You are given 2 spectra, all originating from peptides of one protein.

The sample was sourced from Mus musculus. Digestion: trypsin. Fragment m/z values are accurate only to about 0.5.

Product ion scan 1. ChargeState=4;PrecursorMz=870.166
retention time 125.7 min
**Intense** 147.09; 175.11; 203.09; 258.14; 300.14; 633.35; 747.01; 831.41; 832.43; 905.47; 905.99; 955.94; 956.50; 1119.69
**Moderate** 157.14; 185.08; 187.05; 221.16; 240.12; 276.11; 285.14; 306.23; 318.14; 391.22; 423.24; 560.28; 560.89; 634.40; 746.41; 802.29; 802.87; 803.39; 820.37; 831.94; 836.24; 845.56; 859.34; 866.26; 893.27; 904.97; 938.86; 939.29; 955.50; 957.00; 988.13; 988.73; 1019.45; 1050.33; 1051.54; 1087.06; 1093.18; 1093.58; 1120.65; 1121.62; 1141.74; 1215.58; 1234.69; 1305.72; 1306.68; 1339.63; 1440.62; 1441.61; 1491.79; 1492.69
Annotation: 147.09 y1 +K, 276.11 y2 +E, 423.24 y3 +F, 633.35 y5 +PL, 1119.69 y9, 560.28 y9²⁺, 1234.69 y10 +D, 1305.72 y11 +A, 1491.79 y13 +GE, 746.41 y13²⁺, 802.87 y14²⁺ +L, 831.41 y15²⁺ +G, 904.97 y16²⁺ +F, 955.94 y17²⁺ +T, 203.09 b2 +TT, 318.14 b3 +D, 802.29 b7, 1050.33 b9 +TF, 1440.62 b12 +FNE, 1087.06 b19²⁺, 185.08 b2-H2O, 300.14 b3-H2O, 175.11 a2, 859.34 y22³⁺ or b23³⁺, 1019.45 y18²⁺ or b27³⁺, 634.40 y5+i, 1120.65 y9+i, 1441.61 b12+i, 1492.69 y13+i
Potential peptides:
  TTDAEFHTFFNEKTFGLGEADC[Carbamidomethyl]GLRPLFEK (prob. 99%)

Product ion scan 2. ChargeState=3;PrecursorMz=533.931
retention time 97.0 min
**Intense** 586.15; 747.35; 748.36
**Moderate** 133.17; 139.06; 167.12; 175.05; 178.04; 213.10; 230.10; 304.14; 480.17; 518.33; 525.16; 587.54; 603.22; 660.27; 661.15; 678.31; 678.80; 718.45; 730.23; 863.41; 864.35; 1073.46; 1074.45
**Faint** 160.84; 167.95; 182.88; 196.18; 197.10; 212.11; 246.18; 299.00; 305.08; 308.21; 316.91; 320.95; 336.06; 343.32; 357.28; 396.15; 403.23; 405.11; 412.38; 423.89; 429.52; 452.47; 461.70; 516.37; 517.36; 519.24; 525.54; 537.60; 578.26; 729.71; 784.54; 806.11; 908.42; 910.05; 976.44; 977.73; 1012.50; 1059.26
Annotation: 175.05 y1 +R, 304.14 y2 +E, 405.11 y3 +T, 518.33 y4 +L, 678.31 y5 +C[Carbamidomethyl], 863.41 y7 +GQ, 976.44 y8 +L, 1073.46 y9 +P, 537.60 y9²⁺, 586.15 y10²⁺ +P, 230.10 b2 +DN, 461.70 b9²⁺, 660.27 y5-H2O, 212.11 b2-H2O, 213.10 b2-NH3, 1074.45 y9+i
Potential peptides:
  DNLSPPLGQC[Carbamidomethyl]LTER (prob. 99%)

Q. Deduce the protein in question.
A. Prothrombin (F2, P19221).

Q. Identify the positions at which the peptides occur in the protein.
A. DNLSPPLGQCLTER (206-219), TTDAEFHTFFNEKTFGLGEADCGLRPLFEK (312-341).

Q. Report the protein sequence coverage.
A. Residue count: 44 covered of 618 total (7%).